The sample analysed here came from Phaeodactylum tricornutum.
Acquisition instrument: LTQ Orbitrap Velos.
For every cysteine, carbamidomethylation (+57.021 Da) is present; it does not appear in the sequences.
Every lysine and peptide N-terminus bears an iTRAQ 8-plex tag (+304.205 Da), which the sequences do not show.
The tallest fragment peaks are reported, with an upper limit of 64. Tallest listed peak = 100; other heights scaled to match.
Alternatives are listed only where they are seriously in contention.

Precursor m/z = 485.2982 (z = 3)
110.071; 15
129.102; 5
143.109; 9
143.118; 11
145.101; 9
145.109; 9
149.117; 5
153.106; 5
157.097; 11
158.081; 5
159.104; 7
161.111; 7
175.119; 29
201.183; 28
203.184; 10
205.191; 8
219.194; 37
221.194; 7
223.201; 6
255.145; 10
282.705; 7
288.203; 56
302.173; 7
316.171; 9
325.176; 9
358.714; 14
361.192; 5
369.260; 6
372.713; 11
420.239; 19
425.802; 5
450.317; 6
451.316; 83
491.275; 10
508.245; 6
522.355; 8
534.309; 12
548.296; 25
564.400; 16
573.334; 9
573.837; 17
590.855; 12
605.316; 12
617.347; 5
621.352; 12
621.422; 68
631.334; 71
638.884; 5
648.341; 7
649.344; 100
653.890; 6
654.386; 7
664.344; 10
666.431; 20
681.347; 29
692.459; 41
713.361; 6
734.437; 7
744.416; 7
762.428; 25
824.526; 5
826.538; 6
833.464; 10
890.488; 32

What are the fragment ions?
y1 +K 451.316; y2 +L 564.400; y2^2 282.705; y3 +G 621.422; y4 +A 692.459; b1 +D 420.239; b2 +A 491.275; b3 +G 548.296; b4 +T 649.344; b5 +I 762.428; b6 +A 833.464; b7 +G 890.488; b4-18 631.334; b5-18 744.416; a4 621.352; a5 734.437

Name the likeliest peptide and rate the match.
DAGTIAGLK [0.99]

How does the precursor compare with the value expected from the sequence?
The computed m/z is 485.2993; the error is therefore -2.3 ppm.

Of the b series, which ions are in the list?
b1, b2, b3, b4, b5, b6 and b7.